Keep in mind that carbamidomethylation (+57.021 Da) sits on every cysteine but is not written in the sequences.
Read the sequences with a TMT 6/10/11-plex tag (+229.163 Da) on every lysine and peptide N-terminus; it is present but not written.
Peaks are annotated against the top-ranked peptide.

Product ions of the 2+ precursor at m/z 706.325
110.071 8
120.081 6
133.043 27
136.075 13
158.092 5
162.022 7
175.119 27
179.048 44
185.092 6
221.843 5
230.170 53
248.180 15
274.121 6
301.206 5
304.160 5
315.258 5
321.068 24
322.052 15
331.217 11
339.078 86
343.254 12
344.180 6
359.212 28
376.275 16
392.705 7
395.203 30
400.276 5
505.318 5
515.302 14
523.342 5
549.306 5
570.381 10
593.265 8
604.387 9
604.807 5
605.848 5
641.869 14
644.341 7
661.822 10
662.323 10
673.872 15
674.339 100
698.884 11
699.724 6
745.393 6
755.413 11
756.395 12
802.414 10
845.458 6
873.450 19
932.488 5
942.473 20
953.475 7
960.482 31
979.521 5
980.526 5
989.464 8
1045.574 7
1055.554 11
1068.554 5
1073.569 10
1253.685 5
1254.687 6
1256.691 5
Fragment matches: y1 +C 179.048; y2 +C 339.078; b1 +I 343.254; b2 +G 400.276; b3 +D 515.302; b4 +E 644.341; b5 +T 745.393; b6 +G 802.414; b7 +A 873.450; b8 +S 960.482; b9 +I 1073.569; y2-H2O 321.068; b8-H2O 942.473; b9-H2O 1055.554; a1 315.258; a7 845.458; a8 932.488; a9 1045.574; imm C(cam) 133.043; tag ion 230.170
ID: IGDETGASICC, probability 0.99
PTMs: only the fixed ones; Matched intensity: 44%; Bond coverage: 10 of 10; From protein: Dissimilatory-type sulfite reductase subunit alpha (dsrA, A0A6P1ZMT0); Residues: 319-329; Species: Oceanidesulfovibrio marinus; Termini: one end was not made by the enzyme; Order not shown by the fragments: none

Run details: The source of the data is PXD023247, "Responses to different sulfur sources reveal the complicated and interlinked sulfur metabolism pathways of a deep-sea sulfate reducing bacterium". In terms of species, the sample is from Oceanidesulfovibrio marinus. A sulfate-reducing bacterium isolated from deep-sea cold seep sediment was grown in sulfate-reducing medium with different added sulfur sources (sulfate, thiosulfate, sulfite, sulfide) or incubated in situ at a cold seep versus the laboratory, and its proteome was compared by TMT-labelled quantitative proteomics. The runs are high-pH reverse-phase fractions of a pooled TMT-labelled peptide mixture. Recorded for this sample: run type: fraction series; strain: CS1; material: cells. Proteins were digested with trypsin. Data were collected with HCD fragmentation on Q Exactive Plus.